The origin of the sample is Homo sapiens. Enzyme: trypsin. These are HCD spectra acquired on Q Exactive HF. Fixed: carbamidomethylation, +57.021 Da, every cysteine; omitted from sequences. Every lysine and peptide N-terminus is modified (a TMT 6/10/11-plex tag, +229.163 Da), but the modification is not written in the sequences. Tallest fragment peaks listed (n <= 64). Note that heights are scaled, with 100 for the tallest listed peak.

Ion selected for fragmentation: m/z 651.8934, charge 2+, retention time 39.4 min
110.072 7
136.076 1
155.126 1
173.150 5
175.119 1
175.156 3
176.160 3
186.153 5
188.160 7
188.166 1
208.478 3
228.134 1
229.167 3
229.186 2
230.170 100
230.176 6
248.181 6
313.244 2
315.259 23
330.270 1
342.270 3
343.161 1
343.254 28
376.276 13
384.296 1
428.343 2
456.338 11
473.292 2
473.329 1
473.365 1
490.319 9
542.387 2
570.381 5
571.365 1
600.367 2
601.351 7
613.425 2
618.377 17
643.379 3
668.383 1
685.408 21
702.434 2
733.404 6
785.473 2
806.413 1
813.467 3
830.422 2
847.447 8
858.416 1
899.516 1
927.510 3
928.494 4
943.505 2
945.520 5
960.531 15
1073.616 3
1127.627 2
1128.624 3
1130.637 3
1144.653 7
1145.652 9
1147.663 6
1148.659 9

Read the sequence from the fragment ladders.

The precursor at m/z 651.8934 with charge 2+ has a neutral mass of 1301.772 Da.

y ladder (C-terminus first), start = water + proton (19.018):
y1 376.276: +357.258 = K(+229.16)
y2 490.319: +114.043 = N
y3 618.377: +128.058 = Q
y4 733.404: +115.027 = D
y5 847.447: +114.043 = N
y6 960.531: +113.084 = L/I
From: last y ion; to: whole peptide (MH+); difference: 342.25 = L/I with the terminal +229.16

b-ion ladder, read starting at the N-terminus, from a single proton (1.007):
b1 343.254: +342.247 = L/I with the terminal +229.16
b2 456.338: +113.084 = L/I
b3 570.381: +114.043 = N
b4 685.408: +115.027 = D
b5 813.467: +128.059 = Q
b6 927.510: +114.043 = N
Final b -> MH+ less water: 357.26 = K(+229.16)

The match is the peptide ILNDQNK. Its calculated mass is 1301.771 Da. The mass differences alone cannot distinguish L from I.

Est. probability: 0.99
Matched peaks: 376.28 is y1, 490.32 is y2, 618.38 is y3, 733.40 is y4, 847.45 is y5, 960.53 is y6, 343.25 is b1, 456.34 is b2, 570.38 is b3, 685.41 is b4, 813.47 is b5, 927.51 is b6, 473.29 is y2-NH3, 600.37 is y3-H2O, 601.35 is y3-NH3, 830.42 is y5-NH3, 943.51 is y6-NH3, 668.38 is b4-NH3, 315.26 is a1, 428.34 is a2, 542.39 is a3, 785.47 is a5, 899.52 is a6, 643.38 is parent-NH3(2+), 228.13 is internal LN, 343.16 is internal LND, 230.17 is intact tag